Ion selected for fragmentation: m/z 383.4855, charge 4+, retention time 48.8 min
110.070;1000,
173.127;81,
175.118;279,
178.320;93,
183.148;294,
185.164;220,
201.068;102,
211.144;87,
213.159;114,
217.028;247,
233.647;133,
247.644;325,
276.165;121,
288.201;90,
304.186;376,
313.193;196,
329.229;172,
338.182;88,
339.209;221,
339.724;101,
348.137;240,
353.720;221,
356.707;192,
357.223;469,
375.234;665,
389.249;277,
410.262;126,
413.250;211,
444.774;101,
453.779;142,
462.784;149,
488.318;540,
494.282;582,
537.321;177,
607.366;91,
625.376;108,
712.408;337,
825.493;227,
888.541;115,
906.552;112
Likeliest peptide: RTVHLVLSHLSLR, confident
Modified residues: none
Explained intensity: 79%
Bond coverage: 10 of 12
Stretches of unproven order: R1-V3
Assigned peaks: 175.118 [y1]; 288.201 [y2]; 375.234 [y3]; 488.318 [y4]; 625.376 [y5]; 313.193 [y5^2]; 712.408 [y6]; 356.707 [y6^2]; 825.493 [y7]; 413.250 [y7^2]; 462.784 [y8^2]; 357.223 [b3]; 494.282 [b4]; 247.644 [b4^2]; 607.366 [b5]; 304.186 [b5^2]; 353.720 [b6^2]; 410.262 [b7^2]; 906.552 [b8]; 453.779 [b8^2]; 339.209 [b3-H2O]; 888.541 [b8-H2O]; 444.774 [b8-H2O^2]; 329.229 [a3]; 185.164 [int(LV-CO)]; 213.159 [int(LV)]; 338.182 [int(TVH)]; 110.070 [imm. H]

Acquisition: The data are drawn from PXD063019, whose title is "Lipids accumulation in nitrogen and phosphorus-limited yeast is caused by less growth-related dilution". Organisms in this study: Yarrowia lipolytica and Rhodotorula toruloides. Sample conditions: strain: IFO0880; material: cells; method: label-free data-dependent acquisition, Orbitrap Fusion Lumos. Proteolytic enzyme: trypsin. Ion dissociation was performed by HCD.